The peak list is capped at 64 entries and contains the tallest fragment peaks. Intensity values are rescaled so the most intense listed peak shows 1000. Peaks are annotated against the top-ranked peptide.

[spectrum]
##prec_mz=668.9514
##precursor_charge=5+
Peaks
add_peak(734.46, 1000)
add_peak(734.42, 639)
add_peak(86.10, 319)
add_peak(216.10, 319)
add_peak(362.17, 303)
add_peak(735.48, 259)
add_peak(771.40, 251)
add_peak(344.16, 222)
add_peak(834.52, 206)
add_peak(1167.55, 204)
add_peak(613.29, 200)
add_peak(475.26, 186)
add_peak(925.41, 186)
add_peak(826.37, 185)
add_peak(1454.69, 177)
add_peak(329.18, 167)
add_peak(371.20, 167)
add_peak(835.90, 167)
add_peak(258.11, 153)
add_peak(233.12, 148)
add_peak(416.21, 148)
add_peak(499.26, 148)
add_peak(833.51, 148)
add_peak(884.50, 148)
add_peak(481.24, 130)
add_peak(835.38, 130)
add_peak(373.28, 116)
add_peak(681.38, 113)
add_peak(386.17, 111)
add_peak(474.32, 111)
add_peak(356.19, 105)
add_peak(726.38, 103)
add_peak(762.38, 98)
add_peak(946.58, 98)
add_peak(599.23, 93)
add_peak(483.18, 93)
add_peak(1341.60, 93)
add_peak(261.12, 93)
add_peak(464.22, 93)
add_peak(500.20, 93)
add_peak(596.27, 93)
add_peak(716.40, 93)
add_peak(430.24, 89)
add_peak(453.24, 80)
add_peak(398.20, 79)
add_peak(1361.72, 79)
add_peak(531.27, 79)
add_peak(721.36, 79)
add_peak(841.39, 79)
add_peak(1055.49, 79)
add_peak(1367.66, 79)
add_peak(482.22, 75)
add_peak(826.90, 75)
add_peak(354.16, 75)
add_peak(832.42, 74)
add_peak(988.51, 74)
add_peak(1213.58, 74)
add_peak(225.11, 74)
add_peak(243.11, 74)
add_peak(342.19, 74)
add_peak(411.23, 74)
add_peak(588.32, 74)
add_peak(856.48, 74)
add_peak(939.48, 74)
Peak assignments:
86.10: imm. L/I
216.10: b2
329.18: b3
356.19: int QNI
373.28: y3
398.20: b4-H2O
416.21: b4
474.32: y4
499.26: b5-H2O
500.20: int QEQN
734.46: y6
762.38: b14-NH3 2+
826.37: b15-H2O 2+
833.51: y7
835.38: b15 2+
939.48: b17-H2O 2+
946.58: y8
Proposed sequence: TNLSTVSDC[+57.0215]VHQVVELLQEQNIVPYTIIK (fairly high)
PTMs: carbamidomethylation on C9; Formula: C147H242N38O48S; Theoretical neutral mass: 3339.7384 Da; Mass error: -5.3 ppm; Matched intensity: 35%; Backbone bonds with an ion: 9 of 28; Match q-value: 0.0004; Source protein: Bifunctional 3'-phosphoadenosine 5'-phosphosulfate synthase 2 (PAPSS2, O95340); Position in protein: 194-222; Protein's organism: Homo sapiens

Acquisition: Taxon: Homo sapiens. Digestion enzyme: trypsin. Spectra were acquired on TripleTOF 5600.